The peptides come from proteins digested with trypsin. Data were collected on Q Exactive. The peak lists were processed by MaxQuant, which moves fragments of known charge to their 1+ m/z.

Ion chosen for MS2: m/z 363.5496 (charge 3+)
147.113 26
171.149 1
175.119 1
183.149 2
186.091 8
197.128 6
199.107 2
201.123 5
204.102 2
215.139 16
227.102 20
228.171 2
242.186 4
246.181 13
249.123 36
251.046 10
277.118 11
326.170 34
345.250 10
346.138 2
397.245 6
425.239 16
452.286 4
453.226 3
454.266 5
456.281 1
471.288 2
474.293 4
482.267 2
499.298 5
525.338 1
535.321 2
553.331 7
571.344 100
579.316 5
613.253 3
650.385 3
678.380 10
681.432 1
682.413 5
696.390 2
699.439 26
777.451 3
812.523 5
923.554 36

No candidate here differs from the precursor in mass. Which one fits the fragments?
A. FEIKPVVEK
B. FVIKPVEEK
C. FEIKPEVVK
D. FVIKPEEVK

Candidate C: FEIKPEVVK.

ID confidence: very strong, 99%
Peak identities: [(147.113, "y1"), (199.107, "PE-CO internal"), (227.102, "PE internal"), (228.171, "y2-H2O"), (242.186, "IK internal"), (246.181, "y2"), (249.123, "a2"), (277.118, "b2"), (326.170, "PEV internal"), (345.250, "y3"), (425.239, "PEVV internal"), (454.266, "KPEV internal"), (456.281, "y4-H2O"), (471.288, "y8(2+)"), (474.293, "y4"), (553.331, "y5-H2O"), (571.344, "y5"), (681.432, "y6-H2O"), (682.413, "y6-NH3"), (699.439, "y6"), (812.523, "y7"), (923.554, "y8-H2O")]